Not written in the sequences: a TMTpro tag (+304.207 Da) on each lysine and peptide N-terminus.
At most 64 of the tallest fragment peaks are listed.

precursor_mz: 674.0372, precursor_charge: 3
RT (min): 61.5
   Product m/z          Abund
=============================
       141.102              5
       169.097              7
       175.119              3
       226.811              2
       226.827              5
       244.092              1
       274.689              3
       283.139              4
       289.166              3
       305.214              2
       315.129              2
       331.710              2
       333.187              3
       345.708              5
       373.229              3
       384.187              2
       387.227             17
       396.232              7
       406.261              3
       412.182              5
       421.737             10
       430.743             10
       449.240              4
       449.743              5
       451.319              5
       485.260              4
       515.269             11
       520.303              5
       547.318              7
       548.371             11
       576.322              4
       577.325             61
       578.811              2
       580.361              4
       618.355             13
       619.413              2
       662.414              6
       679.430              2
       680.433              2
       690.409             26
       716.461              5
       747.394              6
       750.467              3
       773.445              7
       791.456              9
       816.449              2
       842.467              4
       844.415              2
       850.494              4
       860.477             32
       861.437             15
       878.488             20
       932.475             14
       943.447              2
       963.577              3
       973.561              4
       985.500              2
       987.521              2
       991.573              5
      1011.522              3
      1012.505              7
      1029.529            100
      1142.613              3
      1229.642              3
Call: TGGGLTSLPANEATLSAR
How sure: 99%
Error: -1.2 ppm | Intensity explained: 75% | Bonds covered: 14 of 17 | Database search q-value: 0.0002 | Order not shown by the fragments: T14-L15, S16-A17
Peak labels:
141.102  int PA-CO
169.097  int PA
175.119  y1
244.092  int NE
283.139  int PAN
305.214  whole tag
315.129  int ANE
333.187  y3
406.261  b1
412.182  int PANE
515.269  y10++
520.303  b3
547.318  y5
577.325  b4
618.355  y6
662.414  a5
690.409  b5
747.394  y7
773.445  b6-H2O
791.456  b6
844.415  y8-NH3
850.494  a7
860.477  b7-H2O
861.437  y8
878.488  b7
932.475  y9
963.577  a8
973.561  b8-H2O
991.573  b8
1011.522  y10-H2O
1012.505  y10-NH3
1029.529  y10
1142.613  y11
1229.642  y12

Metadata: The proteins were cleaved with trypsin. The instrument was Orbitrap Fusion Lumos.